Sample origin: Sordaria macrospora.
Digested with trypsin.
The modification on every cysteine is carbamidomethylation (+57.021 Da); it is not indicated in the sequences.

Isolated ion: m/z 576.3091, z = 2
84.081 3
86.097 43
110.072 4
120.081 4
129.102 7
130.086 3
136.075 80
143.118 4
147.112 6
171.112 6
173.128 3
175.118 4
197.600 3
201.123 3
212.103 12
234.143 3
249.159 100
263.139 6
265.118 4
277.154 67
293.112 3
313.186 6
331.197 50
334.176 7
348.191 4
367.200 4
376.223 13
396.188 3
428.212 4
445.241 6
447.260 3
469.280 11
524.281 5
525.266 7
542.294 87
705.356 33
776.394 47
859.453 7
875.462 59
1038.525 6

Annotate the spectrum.
a2 (249.159) | y5 (542.294) | immonium Y (136.075) | b2 (277.154) | y8 (875.462) | y3 (331.197) | y7 (776.394) | immonium L/I (86.097) | y6 (705.356) | b3 (376.223) | internal-PN (212.103) | internal-YVA (334.176) | y5-NH3 (525.266) | y1-H2O (129.102) | y1 (147.112) | y4 (445.241) | y5-NH3²⁺ (263.139) | y9 (1038.525) | y3-H2O (313.186) | internal-VA (171.112) | y5-H2O (524.281) | internal-VA-CO (143.118) | y4-NH3 (428.212) | immonium K-NH3 (84.081) | y2 (234.143) | internal-PNPS (396.188) | y1-NH3 (130.086) | b4 (447.260)

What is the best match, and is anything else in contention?
LYVAYPNPSK
Confidence: 99%

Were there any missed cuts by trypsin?
Zero missed sites.

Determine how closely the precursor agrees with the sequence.
Error in ppm: +1.2 (calculated m/z 576.3084).

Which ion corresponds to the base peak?
What appears at m/z 249.159 is a2, namely the first 2 residues (LY), charge 1+, minus CO.